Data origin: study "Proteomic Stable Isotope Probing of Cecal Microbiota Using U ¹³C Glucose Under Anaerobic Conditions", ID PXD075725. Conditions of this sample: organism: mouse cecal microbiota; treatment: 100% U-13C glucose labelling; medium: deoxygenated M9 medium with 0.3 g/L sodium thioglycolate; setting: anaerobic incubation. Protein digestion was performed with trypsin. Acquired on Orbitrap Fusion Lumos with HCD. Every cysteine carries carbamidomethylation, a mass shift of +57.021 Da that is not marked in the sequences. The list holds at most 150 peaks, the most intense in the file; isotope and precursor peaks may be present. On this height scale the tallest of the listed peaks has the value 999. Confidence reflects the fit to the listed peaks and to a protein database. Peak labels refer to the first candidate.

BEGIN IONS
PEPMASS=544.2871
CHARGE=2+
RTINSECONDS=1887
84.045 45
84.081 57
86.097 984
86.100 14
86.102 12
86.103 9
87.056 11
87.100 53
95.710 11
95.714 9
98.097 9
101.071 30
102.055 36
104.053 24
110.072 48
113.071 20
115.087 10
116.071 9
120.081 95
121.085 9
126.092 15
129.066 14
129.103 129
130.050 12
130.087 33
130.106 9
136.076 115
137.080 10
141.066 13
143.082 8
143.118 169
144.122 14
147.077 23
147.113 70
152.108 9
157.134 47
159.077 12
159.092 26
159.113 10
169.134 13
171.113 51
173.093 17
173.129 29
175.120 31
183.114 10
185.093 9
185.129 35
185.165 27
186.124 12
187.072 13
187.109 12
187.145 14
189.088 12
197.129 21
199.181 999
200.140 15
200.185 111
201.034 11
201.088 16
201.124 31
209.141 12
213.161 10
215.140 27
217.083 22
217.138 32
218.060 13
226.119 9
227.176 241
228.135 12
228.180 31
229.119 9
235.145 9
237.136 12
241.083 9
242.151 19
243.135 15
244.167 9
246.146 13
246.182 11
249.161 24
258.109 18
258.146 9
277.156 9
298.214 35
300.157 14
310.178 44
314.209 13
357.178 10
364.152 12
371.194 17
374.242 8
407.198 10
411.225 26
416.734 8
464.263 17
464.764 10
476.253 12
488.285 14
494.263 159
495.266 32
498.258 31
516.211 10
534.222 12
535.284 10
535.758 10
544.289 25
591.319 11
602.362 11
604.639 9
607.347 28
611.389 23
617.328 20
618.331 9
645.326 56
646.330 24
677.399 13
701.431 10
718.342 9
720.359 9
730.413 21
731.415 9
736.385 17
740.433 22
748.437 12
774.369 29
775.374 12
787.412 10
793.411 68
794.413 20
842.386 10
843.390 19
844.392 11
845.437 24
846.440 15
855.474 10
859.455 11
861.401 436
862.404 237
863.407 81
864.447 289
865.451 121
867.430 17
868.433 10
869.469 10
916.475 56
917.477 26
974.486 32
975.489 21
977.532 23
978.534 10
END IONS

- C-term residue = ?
  Lysine [K].

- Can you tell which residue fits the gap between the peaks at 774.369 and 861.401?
  Between the peaks lies a gap of 87.032, matching serine (S), for which the residue mass is 87.032.

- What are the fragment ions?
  {"147.11": "y(1) +K", "310.18": "y(2) +Y", "411.23": "y(3) +T", "498.26": "y(4) +S", "645.33": "y(5) +F", "774.37": "y(6) +E", "861.40": "y(7) +S", "974.49": "y(8) +I", "227.18": "b(2) +LI", "314.21": "b(3) +S", "129.10": "y(1)-H2O", "130.09": "y(1)-NH3", "843.39": "y(7)-H2O", "199.18": "a(2)", "535.28": "prec-H2O++", "544.29": "prec++", "173.13": "int IS-CO", "183.11": "int IS-H2O", "189.09": "int ST", "201.12": "int IS", "217.08": "int SE", "364.15": "int SEF", "84.05": "imm. E-H2O", "84.08": "imm. K-NH3", "86.10": "imm. L/I", "102.06": "imm. E", "120.08": "imm. F", "136.08": "imm. Y", "121.09": "imm. F 13C", "130.11": "y(1)-H2O 13C", "137.08": "imm. Y 13C", "200.19": "a(2) 13C", "228.18": "b(2) 13C", "646.33": "y(5) 13C", "775.37": "y(6) 13C", "844.39": "y(7)-H2O 13C", "862.40": "y(7) 13C", "863.41": "y(7) 13C2", "975.49": "y(8) 13C"}

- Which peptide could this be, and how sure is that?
  LISEFSTYK [99%]

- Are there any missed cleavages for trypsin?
  The peptide contains none.

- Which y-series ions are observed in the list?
  y1, y2, y3, y4, y5, y6, y7 and y8.

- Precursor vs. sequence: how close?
  Computed m/z 544.2871, giving -0.1 ppm error.

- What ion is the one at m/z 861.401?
  The ion at m/z 861.401 is y(7), corresponding to the last 7 residues (SEFSTYK), charge 1+.